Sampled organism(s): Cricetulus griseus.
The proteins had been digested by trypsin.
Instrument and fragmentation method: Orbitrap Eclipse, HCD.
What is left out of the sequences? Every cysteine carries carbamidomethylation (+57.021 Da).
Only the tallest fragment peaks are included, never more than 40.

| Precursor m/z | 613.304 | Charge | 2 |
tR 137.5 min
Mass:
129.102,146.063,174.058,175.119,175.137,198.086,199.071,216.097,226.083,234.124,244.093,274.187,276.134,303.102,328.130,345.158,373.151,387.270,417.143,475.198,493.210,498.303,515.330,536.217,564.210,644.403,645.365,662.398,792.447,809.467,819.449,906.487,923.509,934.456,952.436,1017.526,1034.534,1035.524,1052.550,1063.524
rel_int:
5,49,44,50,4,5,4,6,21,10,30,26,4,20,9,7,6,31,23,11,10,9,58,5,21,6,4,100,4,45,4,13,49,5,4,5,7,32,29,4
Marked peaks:
a1 146.063
b1 174.058
y1 175.119
int. EN-CO 216.097
int. EN-H2O 226.083
int. EN 244.093
y2 274.187
int. FQ 276.134
b2 303.102
y3 387.270
b3 417.143
y4-NH3 498.303
y4 515.330
a4 536.217
b4 564.210
y5-NH3 645.365
y5 662.398
y6-NH3 792.447
y6 809.467
y7-NH3 906.487
y7 923.509
y8-H2O 1034.534
y8-NH3 1035.524
y8 1052.550
Sequence: [Acetyl]-MENFFQLVR
Posterior probability: 0.99
Modified residues: acetylation on the N-terminus
Matched intensity: 87%
Species: Cricetulus griseus
Measured neutral mass: 1224.593 Da